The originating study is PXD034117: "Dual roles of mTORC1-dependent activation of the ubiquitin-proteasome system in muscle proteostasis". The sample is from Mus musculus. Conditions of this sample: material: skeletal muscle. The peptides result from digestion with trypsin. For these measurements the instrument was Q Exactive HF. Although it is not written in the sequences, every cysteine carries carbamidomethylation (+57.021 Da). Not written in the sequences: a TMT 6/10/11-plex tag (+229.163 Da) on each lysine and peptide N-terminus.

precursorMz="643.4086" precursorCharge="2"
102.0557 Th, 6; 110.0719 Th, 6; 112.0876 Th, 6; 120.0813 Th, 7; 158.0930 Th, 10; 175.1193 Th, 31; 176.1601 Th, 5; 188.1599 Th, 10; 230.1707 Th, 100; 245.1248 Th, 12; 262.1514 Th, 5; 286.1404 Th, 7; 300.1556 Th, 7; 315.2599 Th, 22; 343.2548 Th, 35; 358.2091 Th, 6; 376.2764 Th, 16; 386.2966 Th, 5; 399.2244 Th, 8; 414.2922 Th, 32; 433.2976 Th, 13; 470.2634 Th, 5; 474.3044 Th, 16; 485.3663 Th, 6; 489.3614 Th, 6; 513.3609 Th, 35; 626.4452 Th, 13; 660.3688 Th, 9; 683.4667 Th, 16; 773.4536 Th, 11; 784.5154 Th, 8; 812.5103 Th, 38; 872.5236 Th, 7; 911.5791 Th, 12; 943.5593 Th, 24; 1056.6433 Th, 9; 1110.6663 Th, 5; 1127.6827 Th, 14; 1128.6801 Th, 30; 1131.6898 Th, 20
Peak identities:
  102.0557 E immonium
  112.0876 R-17 immonium
  158.0930 y1-17
  175.1193 y1
  230.1707 intact tag
  245.1248 y2-17
  262.1514 y2
  286.1404 GEV internal
  300.1556 IGE internal
  315.2599 a1
  343.2548 b1
  358.2091 y3-17
  386.2966 a2
  399.2244 VIGE internal
  414.2922 b2
  474.3044 y4
  485.3663 a3
  513.3609 b3
  626.4452 b4
  660.3688 y6
  683.4667 b5
  773.4536 y7
  784.5154 a6
  812.5103 b6
  872.5236 y8
  911.5791 b7
  943.5593 y9
First choice: LAVIGEVLSR
Confidence in the match: confident
Mods: only the fixed ones | Elemental formula: C55[13C]4H105N14[15N]O16 | Theoretical neutral mass: 1284.7968 Da | Backbone bonds with an ion: 9 of 9 | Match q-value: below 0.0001 | From protein: Mitofusin-1 (Mfn1, Q811U4) | Position in protein: 64-73 | Neutral mass: 1284.803 Da